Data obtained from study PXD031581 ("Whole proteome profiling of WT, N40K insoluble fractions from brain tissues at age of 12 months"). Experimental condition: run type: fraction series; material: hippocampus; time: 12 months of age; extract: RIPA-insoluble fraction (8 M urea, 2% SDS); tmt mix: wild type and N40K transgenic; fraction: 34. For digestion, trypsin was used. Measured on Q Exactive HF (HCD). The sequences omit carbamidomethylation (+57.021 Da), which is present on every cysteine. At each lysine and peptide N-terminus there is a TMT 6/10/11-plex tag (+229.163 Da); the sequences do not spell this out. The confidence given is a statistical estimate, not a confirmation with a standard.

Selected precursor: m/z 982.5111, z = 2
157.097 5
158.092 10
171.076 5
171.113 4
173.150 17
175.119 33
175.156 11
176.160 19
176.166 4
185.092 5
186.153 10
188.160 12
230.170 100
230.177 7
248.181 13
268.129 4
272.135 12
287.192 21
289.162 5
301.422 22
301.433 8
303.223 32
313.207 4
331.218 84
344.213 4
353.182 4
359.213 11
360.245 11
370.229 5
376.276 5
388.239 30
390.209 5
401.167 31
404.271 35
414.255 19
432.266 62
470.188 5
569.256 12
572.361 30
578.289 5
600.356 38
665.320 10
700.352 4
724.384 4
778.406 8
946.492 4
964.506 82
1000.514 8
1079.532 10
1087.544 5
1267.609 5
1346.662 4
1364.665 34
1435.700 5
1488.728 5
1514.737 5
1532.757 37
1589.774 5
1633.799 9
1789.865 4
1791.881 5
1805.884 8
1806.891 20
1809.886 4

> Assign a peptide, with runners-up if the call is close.
TTPAPSTN[+0.9840]SVLSTSTNR
Confidence: near certain, 99%
Alternative assignments: none in contention

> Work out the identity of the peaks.
- 230.170: tag ion
- 331.218: b_1+
- 964.506: y_9+
- 432.266: b_2+
- 600.356: b_4+
- 1532.757: y_15+
- 404.271: a_2+
- 1364.665: y_13+
- 175.119: y_1+
- 303.223: a_1+
- 401.167: internal-PSTN[+0.9840]
- 572.361: a_4+
- 414.255: b_2-H2O+
- 272.135: y_2-NH3+
- 569.256: internal-PAPSTN[+0.9840]
- 158.092: y_1-NH3+
- 665.320: y_6+
- 1079.532: y_10+
- 1633.799: y_16+
- 778.406: y_7+
- 1000.514: b_8+
- 1435.700: y_14+
- 185.092: internal-PS
- 390.209: y_3+
- 1087.544: b_9+
- 157.097: internal-PS-CO
- 1514.737: y_15-H2O+
- 1267.609: y_12+
- 289.162: y_2+
- 578.289: y_5+
- 353.182: internal-PAPS
- 1346.662: y_13-H2O+
- 946.492: y_9-H2O+

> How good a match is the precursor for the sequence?
The error is +0.8 ppm, given a calculated m/z of 982.5103.